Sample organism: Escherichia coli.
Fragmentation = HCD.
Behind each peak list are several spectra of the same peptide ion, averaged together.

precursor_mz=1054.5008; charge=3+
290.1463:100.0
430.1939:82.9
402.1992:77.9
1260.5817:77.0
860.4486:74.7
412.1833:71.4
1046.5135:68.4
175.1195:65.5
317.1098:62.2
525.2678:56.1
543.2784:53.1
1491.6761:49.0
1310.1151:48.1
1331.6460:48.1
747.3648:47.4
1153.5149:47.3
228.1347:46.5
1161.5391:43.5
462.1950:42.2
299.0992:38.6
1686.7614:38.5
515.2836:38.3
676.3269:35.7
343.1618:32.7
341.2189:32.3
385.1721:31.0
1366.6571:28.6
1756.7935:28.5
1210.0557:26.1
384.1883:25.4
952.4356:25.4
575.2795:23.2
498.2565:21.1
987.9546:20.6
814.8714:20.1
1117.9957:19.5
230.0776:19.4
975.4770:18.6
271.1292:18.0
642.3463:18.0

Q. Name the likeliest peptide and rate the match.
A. {"SDGGLLVTLAEMAFAGHC(+57.02)GIDADIATLGDDR": "99%"}

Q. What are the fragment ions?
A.
y1: 175.1195
y2: 290.1463
y4: 462.1950
y5: 575.2795
y6: 676.3269
y7: 747.3648
y8: 860.4486
y9: 975.4770
y10: 1046.5135
y11: 1161.5391
y13: 1331.6460
y14: 1491.6761
y15^2: 814.8714
y17: 1756.7935
y18^2: 952.4356
y19^2: 987.9546
y21^2: 1117.9957
y22^2: 1153.5149
y23^2: 1210.0557
y24^2: 1260.5817
y25^2: 1310.1151
y26^2: 1366.6571
b4: 317.1098
b5: 430.1939
b6: 543.2784
b7: 642.3463
b4-18: 299.0992
b5-18: 412.1833
b6-18: 525.2678
a5: 402.1992
a6: 515.2836
int. GGL: 228.1347
int. DGG: 230.0776
int. GGLL: 341.2189
int. DGGL: 343.1618

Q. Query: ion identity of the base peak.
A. The ion at m/z 290.1463 is y2, corresponding to the last 2 residues (DR), charge 1+.

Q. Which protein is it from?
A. Phosphoribosylformylglycinamidine synthase (purL, P15254), residues 886 to 916.

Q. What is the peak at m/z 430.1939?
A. m/z 430.1939 = b5; the first 5 residues (SDGGL), charge 1+.